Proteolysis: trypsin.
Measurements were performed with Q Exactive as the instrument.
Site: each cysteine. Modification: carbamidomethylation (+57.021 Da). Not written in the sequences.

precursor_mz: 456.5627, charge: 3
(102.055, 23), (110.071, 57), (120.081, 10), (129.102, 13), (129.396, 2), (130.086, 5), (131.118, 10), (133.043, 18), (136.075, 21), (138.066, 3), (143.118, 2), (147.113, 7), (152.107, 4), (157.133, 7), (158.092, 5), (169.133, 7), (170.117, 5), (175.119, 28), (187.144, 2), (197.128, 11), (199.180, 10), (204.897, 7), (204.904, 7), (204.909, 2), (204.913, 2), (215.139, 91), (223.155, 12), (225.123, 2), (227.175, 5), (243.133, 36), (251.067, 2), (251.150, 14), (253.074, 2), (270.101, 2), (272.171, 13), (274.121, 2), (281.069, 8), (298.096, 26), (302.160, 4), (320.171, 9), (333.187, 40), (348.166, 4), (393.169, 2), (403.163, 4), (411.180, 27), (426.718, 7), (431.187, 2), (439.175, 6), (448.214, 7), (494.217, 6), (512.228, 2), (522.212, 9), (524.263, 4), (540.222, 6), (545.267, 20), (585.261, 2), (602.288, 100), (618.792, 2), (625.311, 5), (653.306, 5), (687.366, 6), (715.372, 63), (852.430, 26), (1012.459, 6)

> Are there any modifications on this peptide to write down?
The answer is no.

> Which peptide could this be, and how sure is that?
LEICHLGPDSAR (prob. 0.99)

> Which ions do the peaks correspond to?
102.055: Imm-E
110.071: Imm-H
133.043: Imm-C(cam)
158.092: y1-NH3
175.119: y1
215.139: a2
223.155: int HL-CO
225.123: b2-H2O
243.133: b2
251.150: int HL
270.101: int CH-CO
274.121: int IC
298.096: int CH
333.187: y3
403.163: int EIC
411.180: int ICH
426.718: y8++
431.187: y4-NH3
448.214: y4
524.263: int ICHL
540.222: int EICH
545.267: y5
585.261: y6-NH3
602.288: y6
618.792: y11-H2O++
625.311: a5
653.306: b5
715.372: y7
852.430: y8
1012.459: y9

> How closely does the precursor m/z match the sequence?
Calculated m/z: 456.5627; error: 0.0 ppm.